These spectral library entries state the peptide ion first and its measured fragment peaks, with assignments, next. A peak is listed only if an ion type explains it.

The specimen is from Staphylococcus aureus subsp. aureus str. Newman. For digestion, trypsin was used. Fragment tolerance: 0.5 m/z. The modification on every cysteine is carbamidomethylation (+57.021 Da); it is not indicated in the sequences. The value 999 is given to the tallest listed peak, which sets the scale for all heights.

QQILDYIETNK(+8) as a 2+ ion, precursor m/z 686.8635
353.20 88 b3-NH3+ or y3-NH3+
466.31 39 b4-NH3+
499.32 76 y4+
558.84 29 y9++
580.40 42 b5-H2O+
581.34 78 b5-NH3+
612.41 93 y5+
677.88 999 p-H2O++
744.45 57 b6-NH3+
775.50 166 y6+
857.57 34 b7-NH3+
890.61 176 y7+
1003.63 107 y8+ or b8+
1116.73 57 y9+
Conf.: confident, 99%

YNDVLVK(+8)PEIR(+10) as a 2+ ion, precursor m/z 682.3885
261.00 31 b2-NH3+
278.12 86 b2+
298.17 485 y2+
376.15 60 b3-NH3+
380.31 31 y6++
393.15 372 b3+
394.16 57 b3+ iso1
464.21 107 a4+
486.31 350 y8++
492.21 157 b4+
524.33 822 y4+
525.33 102 y4+ iso1
577.32 112 a5+
587.32 81 b5-H2O+
588.37 109 b5-NH3+
600.79 176 y10++
605.29 240 b5+
606.40 124 b5+ iso1
660.46 932 y5+
704.39 164 b6+
759.53 941 y6+
760.52 77 y6+ iso1
840.52 35 b7+
854.61 27 y7-H2O+
872.62 999 y7+
873.68 120 y7+ iso1
971.70 105 y8+
972.73 45 y8+ iso1
1066.64 484 b9+
1067.72 110 b9+ iso1
1086.78 121 y9+
1087.73 34 y9+ iso1
Conf.: confident, 99%

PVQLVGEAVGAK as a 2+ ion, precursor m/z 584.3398
169.12 33 a2+
197.09 71 b2+
275.21 56 y3+
297.24 26 a3+
325.18 272 b3+
374.24 40 y4+
410.30 52 a4+
438.28 302 b4+
445.22 102 y5+
477.28 205 y10-H2O++
486.23 73 y10++
509.37 67 a5+
537.39 362 b5+
556.34 114 y6-H2O+
574.49 246 y6+
575.46 342 p-H2O++
631.37 999 y7+
730.45 614 y8+
843.54 503 y9+
893.57 92 b9+
950.62 26 b10+
953.62 28 y10-H2O+
954.61 96 y10-NH3+
971.59 604 y10+
1021.66 49 b11+
1070.69 44 y11+
Conf.: confident, 99%